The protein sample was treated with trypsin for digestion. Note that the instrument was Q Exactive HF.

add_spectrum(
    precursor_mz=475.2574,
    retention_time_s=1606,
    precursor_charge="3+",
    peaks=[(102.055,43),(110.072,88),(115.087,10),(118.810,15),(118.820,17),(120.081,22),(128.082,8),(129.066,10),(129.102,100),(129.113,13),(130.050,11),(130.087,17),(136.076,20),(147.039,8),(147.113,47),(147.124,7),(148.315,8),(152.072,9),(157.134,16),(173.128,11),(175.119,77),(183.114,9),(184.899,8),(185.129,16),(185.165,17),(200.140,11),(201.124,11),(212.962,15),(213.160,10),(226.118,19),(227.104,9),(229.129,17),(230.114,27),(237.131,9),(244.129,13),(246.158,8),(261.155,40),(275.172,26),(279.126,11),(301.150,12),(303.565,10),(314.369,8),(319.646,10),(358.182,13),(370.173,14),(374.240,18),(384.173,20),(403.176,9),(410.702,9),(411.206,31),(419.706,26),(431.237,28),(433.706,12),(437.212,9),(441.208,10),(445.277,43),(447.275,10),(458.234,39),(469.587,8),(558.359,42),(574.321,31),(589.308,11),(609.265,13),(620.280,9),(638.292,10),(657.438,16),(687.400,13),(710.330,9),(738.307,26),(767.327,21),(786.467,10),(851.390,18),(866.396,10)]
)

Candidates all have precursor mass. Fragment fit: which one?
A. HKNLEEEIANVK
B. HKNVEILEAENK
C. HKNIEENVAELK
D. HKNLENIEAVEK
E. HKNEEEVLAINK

E, which is HKNEEEVLAINK.

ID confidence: confident, 99%
Peak annotations: imm. E = 102.055; imm. H = 110.072; y_1-H2O = 129.102; y_1-NH3 = 130.087; y_1 = 147.113; y_2-NH3 = 244.129; y_2 = 261.155; b_5++ = 319.646; y_3 = 374.240; b_6++ = 384.173; b_7++ = 433.706; y_4 = 445.277; precursor-NH3+++ = 469.587; y_5 = 558.359; b_5-H2O = 620.280; b_5 = 638.292; y_6 = 657.438; b_6 = 767.327; y_7 = 786.467; b_7 = 866.396